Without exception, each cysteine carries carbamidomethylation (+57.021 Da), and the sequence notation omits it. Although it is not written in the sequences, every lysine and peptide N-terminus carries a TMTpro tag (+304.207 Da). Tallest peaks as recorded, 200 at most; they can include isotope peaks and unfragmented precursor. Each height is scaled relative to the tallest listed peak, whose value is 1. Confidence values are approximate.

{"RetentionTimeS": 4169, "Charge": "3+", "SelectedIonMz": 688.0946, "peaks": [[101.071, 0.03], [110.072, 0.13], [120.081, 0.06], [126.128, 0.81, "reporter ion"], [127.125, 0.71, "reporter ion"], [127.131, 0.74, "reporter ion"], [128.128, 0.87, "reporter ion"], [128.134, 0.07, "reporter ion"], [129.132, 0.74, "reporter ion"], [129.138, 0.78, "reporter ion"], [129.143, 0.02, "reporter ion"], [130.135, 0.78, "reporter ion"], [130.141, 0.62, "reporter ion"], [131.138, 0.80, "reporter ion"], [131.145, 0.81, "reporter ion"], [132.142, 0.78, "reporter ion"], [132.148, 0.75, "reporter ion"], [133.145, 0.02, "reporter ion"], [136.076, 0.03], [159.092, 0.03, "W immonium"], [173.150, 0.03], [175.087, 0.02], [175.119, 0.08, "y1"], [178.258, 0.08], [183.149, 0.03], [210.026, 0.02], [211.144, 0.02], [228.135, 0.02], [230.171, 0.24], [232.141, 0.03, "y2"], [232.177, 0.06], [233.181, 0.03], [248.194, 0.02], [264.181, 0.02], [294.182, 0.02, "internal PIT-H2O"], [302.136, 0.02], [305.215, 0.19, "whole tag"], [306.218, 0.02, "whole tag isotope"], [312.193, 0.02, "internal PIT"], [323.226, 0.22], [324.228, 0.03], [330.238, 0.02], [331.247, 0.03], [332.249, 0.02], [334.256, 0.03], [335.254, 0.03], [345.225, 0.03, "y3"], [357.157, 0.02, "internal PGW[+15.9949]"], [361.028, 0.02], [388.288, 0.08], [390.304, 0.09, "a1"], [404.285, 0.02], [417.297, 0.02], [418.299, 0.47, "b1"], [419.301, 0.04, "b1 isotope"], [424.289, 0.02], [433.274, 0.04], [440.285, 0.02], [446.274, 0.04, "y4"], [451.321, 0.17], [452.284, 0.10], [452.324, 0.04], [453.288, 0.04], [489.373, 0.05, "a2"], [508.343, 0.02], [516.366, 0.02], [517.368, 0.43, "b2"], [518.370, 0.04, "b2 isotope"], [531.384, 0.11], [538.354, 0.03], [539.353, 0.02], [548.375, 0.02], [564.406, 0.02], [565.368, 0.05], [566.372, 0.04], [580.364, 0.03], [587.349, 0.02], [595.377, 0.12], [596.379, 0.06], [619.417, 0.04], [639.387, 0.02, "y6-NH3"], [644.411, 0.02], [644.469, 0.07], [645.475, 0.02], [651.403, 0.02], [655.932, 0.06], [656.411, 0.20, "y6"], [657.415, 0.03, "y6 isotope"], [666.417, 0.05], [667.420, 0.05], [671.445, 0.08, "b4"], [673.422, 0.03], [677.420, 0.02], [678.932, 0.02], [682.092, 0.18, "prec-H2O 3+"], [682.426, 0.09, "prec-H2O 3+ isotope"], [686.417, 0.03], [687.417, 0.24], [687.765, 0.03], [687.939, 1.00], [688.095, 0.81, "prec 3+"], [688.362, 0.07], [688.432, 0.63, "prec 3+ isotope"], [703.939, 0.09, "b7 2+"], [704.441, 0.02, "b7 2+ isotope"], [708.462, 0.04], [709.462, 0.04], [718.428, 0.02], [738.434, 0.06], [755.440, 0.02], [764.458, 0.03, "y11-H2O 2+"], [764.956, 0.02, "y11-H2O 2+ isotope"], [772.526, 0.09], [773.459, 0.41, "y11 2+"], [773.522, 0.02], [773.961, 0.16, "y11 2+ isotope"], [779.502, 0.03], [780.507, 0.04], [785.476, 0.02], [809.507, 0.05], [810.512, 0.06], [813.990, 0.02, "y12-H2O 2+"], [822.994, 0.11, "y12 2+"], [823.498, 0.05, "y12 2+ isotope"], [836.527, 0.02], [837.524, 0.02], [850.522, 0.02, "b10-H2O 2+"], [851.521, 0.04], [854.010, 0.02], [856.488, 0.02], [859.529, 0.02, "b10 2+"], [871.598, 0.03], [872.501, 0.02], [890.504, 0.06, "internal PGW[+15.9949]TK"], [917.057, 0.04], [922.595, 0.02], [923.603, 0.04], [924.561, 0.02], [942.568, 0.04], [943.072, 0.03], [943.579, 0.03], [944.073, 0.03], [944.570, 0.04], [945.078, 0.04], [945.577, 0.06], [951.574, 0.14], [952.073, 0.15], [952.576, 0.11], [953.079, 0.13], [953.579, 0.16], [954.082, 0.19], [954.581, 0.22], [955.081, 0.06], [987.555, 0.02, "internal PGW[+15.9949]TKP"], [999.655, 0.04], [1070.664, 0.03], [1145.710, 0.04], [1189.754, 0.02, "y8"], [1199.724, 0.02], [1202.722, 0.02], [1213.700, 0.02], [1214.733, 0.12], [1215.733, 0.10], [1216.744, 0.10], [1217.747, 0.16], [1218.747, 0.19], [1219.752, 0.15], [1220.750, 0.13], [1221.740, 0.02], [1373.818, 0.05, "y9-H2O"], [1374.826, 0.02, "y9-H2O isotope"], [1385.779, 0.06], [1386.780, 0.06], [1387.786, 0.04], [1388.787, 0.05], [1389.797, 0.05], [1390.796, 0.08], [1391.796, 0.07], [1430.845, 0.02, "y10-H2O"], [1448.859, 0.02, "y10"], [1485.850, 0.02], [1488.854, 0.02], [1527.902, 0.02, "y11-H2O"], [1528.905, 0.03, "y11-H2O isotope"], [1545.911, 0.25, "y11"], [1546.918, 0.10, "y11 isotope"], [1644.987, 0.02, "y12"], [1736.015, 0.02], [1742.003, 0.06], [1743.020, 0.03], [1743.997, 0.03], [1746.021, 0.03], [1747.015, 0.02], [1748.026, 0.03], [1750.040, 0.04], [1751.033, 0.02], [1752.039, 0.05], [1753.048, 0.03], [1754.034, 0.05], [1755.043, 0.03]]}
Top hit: LVPGW[+15.9949]TKPITIGR (highly likely)
Modified residues: oxidation on W5
Molecular formula: C84[13C]14H162N20[15N]4O23
Mass error: +1.2 ppm
Explained intensity: 64%
Bonds covered: 10 of 12
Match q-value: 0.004
Protein: Isocitrate dehydrogenase [NADP], mitochondrial (Idh2, P54071)
Location: 160-172
Organism: Mus musculus

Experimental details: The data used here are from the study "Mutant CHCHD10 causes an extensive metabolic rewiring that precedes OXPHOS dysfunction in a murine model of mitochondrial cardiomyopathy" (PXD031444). The sample material stems from Mus musculus. Recorded for this sample: material: heart. Enzyme used for proteolysis: trypsin. The measurements used Orbitrap Fusion Lumos as the mass spectrometer and HCD for fragmentation.